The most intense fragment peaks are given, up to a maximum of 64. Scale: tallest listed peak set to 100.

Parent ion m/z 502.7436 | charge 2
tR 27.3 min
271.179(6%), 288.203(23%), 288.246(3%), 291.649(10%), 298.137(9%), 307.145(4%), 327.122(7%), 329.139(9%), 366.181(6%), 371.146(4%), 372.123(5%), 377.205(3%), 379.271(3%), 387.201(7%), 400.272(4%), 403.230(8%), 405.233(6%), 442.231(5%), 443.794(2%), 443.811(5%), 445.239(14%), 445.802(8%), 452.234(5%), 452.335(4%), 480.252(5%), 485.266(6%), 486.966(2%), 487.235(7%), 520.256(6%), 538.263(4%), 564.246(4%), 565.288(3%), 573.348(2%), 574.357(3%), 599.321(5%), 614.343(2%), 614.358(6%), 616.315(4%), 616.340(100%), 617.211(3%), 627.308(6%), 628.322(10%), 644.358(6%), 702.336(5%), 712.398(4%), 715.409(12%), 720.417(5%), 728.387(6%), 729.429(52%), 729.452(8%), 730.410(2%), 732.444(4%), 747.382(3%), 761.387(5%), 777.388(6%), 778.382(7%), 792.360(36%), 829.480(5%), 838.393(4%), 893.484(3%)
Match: DC[Carbamidomethyl]LNVDLR
Match confidence: high
Elemental formula: C40H69N13O15S
Precursor mass error: -3.0 ppm
Bonds covered: 5 of 7
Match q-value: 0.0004
Protein's organism: Brucella abortus
Marked peaks:
- y2 +LR, 288.203
- y3 +D, 403.230
- y5 +NV, 616.340
- y6 +L, 729.429
- y7^2+ +C[Carbamidomethyl], 445.239
- y2-NH3, 271.179
- y4-NH3, 485.266
- y5-NH3, 599.321
- y6-NH3, 712.398
- internal LNVD, 442.231
- internal C[Carbamidomethyl]LNV, 487.235

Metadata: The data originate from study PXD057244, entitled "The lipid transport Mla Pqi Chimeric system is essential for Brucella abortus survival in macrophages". The sample analysed here came from Brucella abortus. Recorded for this sample: material: cell lysate; extract: Strep-tag affinity pull-down of MpcA (MagStrep XT beads). Proteins were cut into peptides with trypsin. The mass spectrometer used for acquisition was timsTOF Pro.